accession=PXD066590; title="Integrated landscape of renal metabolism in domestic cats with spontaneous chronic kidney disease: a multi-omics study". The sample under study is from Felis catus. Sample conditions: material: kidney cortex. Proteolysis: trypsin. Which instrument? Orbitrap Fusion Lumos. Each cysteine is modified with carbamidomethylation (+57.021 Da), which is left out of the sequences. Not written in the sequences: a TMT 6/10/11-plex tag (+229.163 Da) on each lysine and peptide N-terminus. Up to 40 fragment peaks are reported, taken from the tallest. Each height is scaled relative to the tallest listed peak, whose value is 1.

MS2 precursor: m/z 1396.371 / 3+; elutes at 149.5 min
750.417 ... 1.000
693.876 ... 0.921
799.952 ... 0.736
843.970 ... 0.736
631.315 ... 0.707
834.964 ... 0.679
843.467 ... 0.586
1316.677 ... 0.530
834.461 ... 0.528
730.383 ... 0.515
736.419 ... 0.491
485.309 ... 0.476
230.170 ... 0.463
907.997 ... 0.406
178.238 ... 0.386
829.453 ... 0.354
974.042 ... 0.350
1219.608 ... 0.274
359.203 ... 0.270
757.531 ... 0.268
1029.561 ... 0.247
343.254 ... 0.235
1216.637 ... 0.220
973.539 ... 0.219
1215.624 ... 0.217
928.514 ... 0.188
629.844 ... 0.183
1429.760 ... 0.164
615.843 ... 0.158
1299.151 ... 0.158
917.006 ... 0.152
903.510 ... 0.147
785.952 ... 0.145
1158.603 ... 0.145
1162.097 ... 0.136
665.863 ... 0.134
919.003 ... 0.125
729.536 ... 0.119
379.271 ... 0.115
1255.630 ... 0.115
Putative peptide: IGKPDECAGIVSFLCSEDASYITGETVVVGGGTPSR
Estimated confidence: secure, 99%
Modifications: only the fixed ones
Elemental formula: C175[13C]8H294N44[15N]2O61S2
Intensity explained: 84%
Bonds covered: 20 of 35
Protein match: Dehydrogenase/reductase SDR family member 4 (LOC101098145, A0ABI7ZVV6)
Protein positions: 208-243
Fragment assignments:
750.417: b(10)²⁺
693.876: b(9)²⁺
799.952: b(11)²⁺
843.970: b(12)²⁺+i
631.315: y(7)
834.964: b(12)-H2O²⁺+i
843.467: b(12)²⁺
1316.677: y(14)
834.461: b(12)-H2O²⁺
730.383: y(8)
485.309: b(5)²⁺
230.170: cleaved tag
907.997: b(13)-H2O²⁺
829.453: y(9)
974.042: b(14)²⁺+i
359.203: y(3)
757.531: b(3)
1029.561: y(11)
343.254: b(1)
1216.637: y(13)+i
973.539: b(14)²⁺
1215.624: y(13)
928.514: y(10)
629.844: b(7)²⁺
1429.760: y(15)
917.006: b(13)²⁺
1158.603: y(12)
729.536: a(3)
379.271: b(3)²⁺